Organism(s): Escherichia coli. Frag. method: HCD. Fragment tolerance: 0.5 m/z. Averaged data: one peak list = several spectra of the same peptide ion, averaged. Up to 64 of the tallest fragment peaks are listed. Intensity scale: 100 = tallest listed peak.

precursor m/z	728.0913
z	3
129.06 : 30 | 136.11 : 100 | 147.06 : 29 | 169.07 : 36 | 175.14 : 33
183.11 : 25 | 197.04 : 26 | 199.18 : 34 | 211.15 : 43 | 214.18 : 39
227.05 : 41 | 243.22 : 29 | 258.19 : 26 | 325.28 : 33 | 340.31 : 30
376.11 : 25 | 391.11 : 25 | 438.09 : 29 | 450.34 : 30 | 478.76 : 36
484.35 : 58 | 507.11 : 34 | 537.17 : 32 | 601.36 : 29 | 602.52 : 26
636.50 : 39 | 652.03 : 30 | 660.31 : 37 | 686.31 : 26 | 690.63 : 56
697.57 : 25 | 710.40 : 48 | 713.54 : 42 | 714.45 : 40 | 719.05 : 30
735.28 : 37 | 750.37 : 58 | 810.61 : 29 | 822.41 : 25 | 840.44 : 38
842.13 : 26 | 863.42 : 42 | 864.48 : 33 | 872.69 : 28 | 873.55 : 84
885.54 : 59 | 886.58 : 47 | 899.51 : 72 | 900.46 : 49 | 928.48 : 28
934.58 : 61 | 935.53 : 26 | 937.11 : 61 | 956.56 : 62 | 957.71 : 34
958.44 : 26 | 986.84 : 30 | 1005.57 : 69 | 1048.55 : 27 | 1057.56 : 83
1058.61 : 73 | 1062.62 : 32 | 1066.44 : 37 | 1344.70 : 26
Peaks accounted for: y1 (175.14), y4 (484.35), y6 (713.54), y8 (885.54), y9 (956.56), y9^2+ (478.76), y10 (1057.56), y11^3+ (391.11), y17^2+ (937.11), y18^2+ (986.84), b2 (211.15), b5 (601.36), b8 (899.51), a2 (183.11), y19^3+ or y13-18^2+ (690.63), y14^2+ or b14^2+ (735.28), Y immonium (136.11), b8 iso1 (900.46), y9 iso1 (957.71)
Top candidate: IPVQYLANLLTAGDTKPVLR (99%)
Chemical formula: C100H168N26O28
Calculated mass: 2181.2521 Da
Share of listed intensity explained: 37%
Cleavages seen: 11 of 19
Source protein: Respiratory nitrate reductase 1 beta chain (narH, P11349)
Residues: 385-404
Species: Escherichia coli
Residues the ladder does not order: I1-P2, Q4-Y5, L6-N8, G13-D14, T15-K16, P17-L19